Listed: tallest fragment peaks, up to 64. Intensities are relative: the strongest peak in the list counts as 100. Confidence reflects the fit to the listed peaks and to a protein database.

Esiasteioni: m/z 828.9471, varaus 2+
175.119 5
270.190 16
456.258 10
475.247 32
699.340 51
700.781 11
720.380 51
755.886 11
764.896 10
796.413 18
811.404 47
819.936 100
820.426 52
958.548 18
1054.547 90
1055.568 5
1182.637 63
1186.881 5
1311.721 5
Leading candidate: IRGEQDELLKEQAK
ID confidence: 99%
PTMs: none | Chemical formula: C70H121N21O25 | Theoretical neutral mass: 1655.8842 Da | Bonds covered: 7 of 13 | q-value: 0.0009 | Source protein: DNA topoisomerase 4 subunit A (parC, Q88DB5) | Observed mass: 1655.880 Da | Order not fixed by the main ion series: I1-R2, G3-E4, Q5-D6, E7-L9, E11-Q12
Marked peaks: 270.190: b(2); 456.258: b(4); 475.247: y(4); 699.340: b(6); 720.380: b(12)^2+; 755.886: b(13)^2+; 819.936: precursor-H2O^2+; 820.426: precursor-NH3^2+; 958.548: y(8); 1054.547: b(9); 1055.568: y(9)-H2O; 1182.637: b(10)

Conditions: The biological source of the sample is Pseudomonas putida KT2440. Experimental condition: strain: PaW85 (KT2440 isogenic); material: whole cells; genotype: wild type; medium: M9 glucose + casamino acids; time: mid-log phase. The peptides come from proteins digested with trypsin. Instrument used: LTQ Orbitrap XL.